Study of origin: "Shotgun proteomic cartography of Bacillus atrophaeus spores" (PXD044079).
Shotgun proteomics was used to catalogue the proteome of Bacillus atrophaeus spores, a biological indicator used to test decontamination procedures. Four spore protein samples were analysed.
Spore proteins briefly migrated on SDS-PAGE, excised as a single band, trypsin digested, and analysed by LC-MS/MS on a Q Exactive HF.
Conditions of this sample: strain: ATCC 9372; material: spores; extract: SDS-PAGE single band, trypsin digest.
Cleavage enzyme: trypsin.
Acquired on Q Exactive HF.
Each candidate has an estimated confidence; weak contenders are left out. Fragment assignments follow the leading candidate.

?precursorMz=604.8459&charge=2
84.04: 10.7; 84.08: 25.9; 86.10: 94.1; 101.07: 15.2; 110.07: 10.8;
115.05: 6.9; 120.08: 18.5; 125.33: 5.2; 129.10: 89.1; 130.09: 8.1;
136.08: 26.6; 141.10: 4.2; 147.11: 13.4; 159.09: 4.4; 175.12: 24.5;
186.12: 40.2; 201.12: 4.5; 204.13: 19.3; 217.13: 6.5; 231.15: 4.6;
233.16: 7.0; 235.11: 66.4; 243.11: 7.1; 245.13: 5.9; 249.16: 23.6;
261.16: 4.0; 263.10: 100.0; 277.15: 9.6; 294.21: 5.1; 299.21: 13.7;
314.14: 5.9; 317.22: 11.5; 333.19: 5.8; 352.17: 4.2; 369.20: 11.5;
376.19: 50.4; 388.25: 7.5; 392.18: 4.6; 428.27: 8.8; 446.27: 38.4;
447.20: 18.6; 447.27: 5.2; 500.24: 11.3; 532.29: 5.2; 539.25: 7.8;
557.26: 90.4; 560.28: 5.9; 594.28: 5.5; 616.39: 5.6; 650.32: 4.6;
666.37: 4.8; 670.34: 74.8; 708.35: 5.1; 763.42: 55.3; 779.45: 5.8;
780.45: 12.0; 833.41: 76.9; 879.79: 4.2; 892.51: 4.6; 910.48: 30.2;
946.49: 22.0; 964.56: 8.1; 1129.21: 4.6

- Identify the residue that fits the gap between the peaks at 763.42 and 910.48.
  The gap equals 147.06 and corresponds to phenylalanine (F), which has a residue mass of 147.07.

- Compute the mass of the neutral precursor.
  1207.677 Da. Working: subtract the proton mass 1.00728 from the m/z, then multiply by 2.

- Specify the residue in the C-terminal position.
  Lysine (K).

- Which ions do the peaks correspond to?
  147.11  y1+
204.13  y2+
317.22  y3+
388.25  y4+
666.37  y6+
763.42  y7+
910.48  y8+
299.21  b3+
446.27  b4+
129.10  y1-H2O+
130.09  y1-NH3+
186.12  y2-H2O+
428.27  b4-H2O+
333.19  int(GKF)
447.20  int(PFMA)
560.28  int(PFMAI)
84.08  K-NH3 immonium
86.10  L/I immonium
120.08  F immonium

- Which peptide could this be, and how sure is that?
  IGKFPFMAIGK
How sure: almost certain
Further peaks fit a co-eluting peptide: DFLYIGMGHR [z=2] - y1+ 175.12, b2+ 263.10, y3+ 369.20, b3+ 376.19, y4+ 500.24, b4+ 539.25, y5+ 557.26, y6+ 670.34, y7+ 833.41, y8+ 946.49